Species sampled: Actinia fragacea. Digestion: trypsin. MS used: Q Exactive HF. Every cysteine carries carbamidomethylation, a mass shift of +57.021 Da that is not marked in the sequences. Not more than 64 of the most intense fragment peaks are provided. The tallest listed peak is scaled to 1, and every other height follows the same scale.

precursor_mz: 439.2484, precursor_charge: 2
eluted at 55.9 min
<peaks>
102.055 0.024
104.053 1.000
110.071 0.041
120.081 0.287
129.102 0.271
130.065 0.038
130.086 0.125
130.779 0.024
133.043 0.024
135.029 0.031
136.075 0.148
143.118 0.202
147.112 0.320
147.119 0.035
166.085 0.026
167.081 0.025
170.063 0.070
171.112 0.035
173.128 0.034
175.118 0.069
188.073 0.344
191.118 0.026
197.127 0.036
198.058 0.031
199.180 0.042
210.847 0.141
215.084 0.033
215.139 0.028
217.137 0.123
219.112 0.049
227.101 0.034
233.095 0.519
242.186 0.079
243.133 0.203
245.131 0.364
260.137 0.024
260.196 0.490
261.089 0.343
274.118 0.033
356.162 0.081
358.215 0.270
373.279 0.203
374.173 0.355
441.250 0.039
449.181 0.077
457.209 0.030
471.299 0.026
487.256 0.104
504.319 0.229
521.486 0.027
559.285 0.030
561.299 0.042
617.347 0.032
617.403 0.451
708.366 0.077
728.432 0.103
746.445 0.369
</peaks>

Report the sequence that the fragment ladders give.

Charge 2+ and m/z 439.2484 put the neutral mass of the precursor at 876.482 Da.

y ladder from the C-terminus, baseline water + proton = 19.018:
y1 147.112: +128.094 = K
y2 260.196: +113.084 = L/I
y3 373.279: +113.083 = L/I
y4 504.319: +131.040 = M
y5 617.403: +113.084 = L/I
y6 746.445: +129.042 = E
Last y ion to whole peptide (MH+): 131.04 = M

b ladder as read from the N-terminus, with a proton (1.007) as the base:
b2 261.089: +260.082 = maybe E + M; order not shown
b3 374.173: +113.084 = L/I

The peptide that matches is MELMILK, with a calculated mass of 876.481 Da. Telling L from I takes more than these masses.

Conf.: 0.99
Interpreted peaks: E immonium at 102.06, M immonium at 104.05, y1-H2O at 129.10, y1-NH3 at 130.09, y1 at 147.11, internal EL-CO at 215.14, internal LM-CO at 217.14, a2 at 233.10, y2-H2O at 242.19, internal EL at 243.13, internal LM at 245.13, y2 at 260.20, b2 at 261.09, b3-H2O at 356.16, internal LMI at 358.22, y3 at 373.28, b3 at 374.17, internal LMIL at 471.30, internal ELMI at 487.26, y4 at 504.32, y5 at 617.40, y6-H2O at 728.43, y6 at 746.45